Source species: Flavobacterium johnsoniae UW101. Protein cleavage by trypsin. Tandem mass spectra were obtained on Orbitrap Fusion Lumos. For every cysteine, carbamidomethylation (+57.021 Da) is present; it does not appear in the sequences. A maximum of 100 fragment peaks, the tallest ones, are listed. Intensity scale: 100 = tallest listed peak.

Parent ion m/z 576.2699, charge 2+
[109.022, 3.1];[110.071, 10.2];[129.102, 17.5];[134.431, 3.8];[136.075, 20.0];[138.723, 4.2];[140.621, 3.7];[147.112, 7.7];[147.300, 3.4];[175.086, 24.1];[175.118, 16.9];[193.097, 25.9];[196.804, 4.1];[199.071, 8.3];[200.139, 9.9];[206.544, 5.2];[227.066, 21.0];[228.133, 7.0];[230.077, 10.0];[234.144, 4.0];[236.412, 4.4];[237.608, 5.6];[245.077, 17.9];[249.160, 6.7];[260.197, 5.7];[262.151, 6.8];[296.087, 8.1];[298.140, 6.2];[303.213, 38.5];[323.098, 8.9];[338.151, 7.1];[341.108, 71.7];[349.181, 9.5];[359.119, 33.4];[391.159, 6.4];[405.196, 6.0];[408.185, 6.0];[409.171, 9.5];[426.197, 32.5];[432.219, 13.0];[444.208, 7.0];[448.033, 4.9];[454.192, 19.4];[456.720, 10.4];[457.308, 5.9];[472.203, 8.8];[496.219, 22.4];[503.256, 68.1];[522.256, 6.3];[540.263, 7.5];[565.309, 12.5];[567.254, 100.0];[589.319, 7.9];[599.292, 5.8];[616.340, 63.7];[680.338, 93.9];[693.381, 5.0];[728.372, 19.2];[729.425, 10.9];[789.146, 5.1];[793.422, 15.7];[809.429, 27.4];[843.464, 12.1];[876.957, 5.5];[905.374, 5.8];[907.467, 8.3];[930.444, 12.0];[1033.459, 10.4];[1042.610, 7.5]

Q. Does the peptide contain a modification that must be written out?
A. Yes, modified as follows: oxidation on M7.

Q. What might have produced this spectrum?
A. EDNLLAM[Oxidation]SSR (confident)

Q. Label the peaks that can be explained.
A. 175.118: y1 | 200.139: int. NL-CO | 227.066: b2-H2O | 228.133: int. NL | 230.077: int. DN | 245.077: b2 | 262.151: y2 | 341.108: b3-H2O | 349.181: y3 | 359.119: b3 | 432.219: y4-CH4SO | 444.208: a4 | 454.192: b4-H2O | 472.203: b4 | 496.219: y4 | 503.256: y5-CH4SO | 567.254: y5 | 616.340: y6-CH4SO | 680.338: y6 | 729.425: y7-CH4SO | 793.422: y7 | 843.464: y8-CH4SO | 907.467: y8

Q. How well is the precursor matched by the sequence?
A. A theoretical m/z of 576.2717 puts the error at -3.1 ppm.